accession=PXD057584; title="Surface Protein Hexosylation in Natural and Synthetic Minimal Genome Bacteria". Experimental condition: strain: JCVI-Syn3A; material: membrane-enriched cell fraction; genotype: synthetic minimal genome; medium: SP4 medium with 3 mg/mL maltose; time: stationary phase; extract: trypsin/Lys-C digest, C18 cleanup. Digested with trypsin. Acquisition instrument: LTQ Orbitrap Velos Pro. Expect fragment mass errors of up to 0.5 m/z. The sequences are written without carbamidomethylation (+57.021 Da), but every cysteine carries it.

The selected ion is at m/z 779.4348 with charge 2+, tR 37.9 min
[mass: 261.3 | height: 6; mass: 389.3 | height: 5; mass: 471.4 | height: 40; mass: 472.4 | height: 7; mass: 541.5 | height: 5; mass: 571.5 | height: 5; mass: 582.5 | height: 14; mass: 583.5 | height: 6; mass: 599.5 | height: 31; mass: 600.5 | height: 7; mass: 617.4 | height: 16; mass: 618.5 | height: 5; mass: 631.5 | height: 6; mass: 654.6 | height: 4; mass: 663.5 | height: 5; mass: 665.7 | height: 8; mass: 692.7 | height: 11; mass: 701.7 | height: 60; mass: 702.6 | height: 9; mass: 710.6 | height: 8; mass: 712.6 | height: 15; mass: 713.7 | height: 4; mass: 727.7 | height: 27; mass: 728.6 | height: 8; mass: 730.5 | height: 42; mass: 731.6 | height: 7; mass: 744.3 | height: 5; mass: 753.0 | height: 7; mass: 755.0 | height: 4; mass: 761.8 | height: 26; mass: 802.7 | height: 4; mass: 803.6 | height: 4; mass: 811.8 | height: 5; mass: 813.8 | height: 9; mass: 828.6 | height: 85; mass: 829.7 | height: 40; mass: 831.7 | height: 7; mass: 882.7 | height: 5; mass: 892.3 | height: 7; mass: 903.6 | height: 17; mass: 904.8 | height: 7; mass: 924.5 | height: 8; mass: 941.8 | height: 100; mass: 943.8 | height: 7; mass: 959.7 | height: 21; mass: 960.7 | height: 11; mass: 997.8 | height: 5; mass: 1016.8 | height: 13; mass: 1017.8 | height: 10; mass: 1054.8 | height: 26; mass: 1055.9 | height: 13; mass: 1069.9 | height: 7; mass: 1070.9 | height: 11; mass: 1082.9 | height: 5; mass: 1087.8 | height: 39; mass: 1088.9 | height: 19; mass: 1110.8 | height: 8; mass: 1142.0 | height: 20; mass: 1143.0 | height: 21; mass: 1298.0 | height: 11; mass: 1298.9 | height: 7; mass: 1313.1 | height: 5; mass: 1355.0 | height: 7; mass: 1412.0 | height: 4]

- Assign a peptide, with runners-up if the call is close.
  VGPYSLITQQPLGGK - 99%

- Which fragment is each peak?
  261.3: y3 +GGK | 471.4: y5 +PL | 599.5: y6 +Q | 727.7: y7 +Q | 828.6: y8 +T | 941.8: y9 +I | 1054.8: y10 +L | 1142.0: y11 +S | 571.5: y11^2 | 701.7: y13^2 +PY | 617.4: b6 | 730.5: b7 +I | 831.7: b8 +T | 959.7: b9 +Q | 1087.8: b10 +Q | 1298.0: b12 +PL | 1355.0: b13 +G | 1412.0: b14 +G | 582.5: y6-17 | 710.6: y7-17 | 692.7: y13-18^2 | 712.6: b7-18 | 813.8: b8-18 | 1069.9: b10-18 | 1070.9: b10-17 | 389.3: a4 | 803.6: a8 | 472.4: y5 iso1 | 583.5: y6-17 iso1 | 600.5: y6 iso1 | 618.5: b6 iso1 | 713.7: b7-18 iso1 | 728.6: y7 iso1 | 731.6: b7 iso1 | 829.7: y8 iso1 | 960.7: b9 iso1 | 1055.9: y10 iso1 | 1088.9: b10 iso1 | 1298.9: b12 iso1